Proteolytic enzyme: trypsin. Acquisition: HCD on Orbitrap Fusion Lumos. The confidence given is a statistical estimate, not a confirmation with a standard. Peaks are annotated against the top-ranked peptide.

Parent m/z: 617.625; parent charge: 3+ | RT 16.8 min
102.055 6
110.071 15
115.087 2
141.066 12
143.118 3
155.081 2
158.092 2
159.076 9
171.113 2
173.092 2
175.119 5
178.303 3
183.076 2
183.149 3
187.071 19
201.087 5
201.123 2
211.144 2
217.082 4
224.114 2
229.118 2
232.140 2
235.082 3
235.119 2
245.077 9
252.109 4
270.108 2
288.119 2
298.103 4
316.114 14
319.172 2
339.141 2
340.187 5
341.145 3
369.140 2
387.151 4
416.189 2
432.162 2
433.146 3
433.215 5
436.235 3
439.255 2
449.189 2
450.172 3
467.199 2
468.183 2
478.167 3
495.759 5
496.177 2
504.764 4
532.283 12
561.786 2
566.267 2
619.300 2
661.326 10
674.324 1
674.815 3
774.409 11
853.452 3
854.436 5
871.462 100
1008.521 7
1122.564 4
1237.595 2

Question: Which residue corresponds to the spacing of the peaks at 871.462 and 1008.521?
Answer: Measured gap 137.059 versus residue mass 137.059: a match to histidine (H).

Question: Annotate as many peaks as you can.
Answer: 175.12 -> y1; 232.14 -> y2; 319.17 -> y3; 433.22 -> y4; 532.28 -> y5; 661.33 -> y6; 774.41 -> y7; 871.46 -> y8; 436.24 -> y8++; 1008.52 -> y9; 504.76 -> y9++; 1122.56 -> y10; 561.79 -> y10++; 187.07 -> b2; 316.11 -> b3; 387.15 -> b4; 158.09 -> y1-NH3; 416.19 -> y4-NH3; 853.45 -> y8-H2O; 854.44 -> y8-NH3; 495.76 -> y9-H2O++; 674.32 -> y12-H2O++; 674.82 -> y12-NH3++; 298.10 -> b3-H2O; 369.14 -> b4-H2O; 159.08 -> a2; 288.12 -> a3; 143.12 -> internal AV-CO; 171.11 -> internal AV; 173.09 -> internal EA-CO; 183.08 -> internal EA-H2O; 183.15 -> internal PL-CO; 201.09 -> internal EA; 201.12 -> internal VE-CO; 211.14 -> internal PL; 217.08 -> internal DE-CO; 224.11 -> internal NH-CO; 229.12 -> internal VE; 235.12 -> internal HP; 245.08 -> internal DE; 252.11 -> internal NH; 340.19 -> internal PLE; 439.26 -> internal PLEV; 102.06 -> imm(E); 110.07 -> imm(H)

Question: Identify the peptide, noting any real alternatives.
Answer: ADEAVENNHPLEVNSGR
How sure: 99%

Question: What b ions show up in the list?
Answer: b2, b3 and b4.

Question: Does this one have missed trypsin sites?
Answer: Zero.

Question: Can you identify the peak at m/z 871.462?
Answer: The ion observed at m/z 871.462 is y8. It represents the last 8 residues (PLEVNSGR), charge 1+.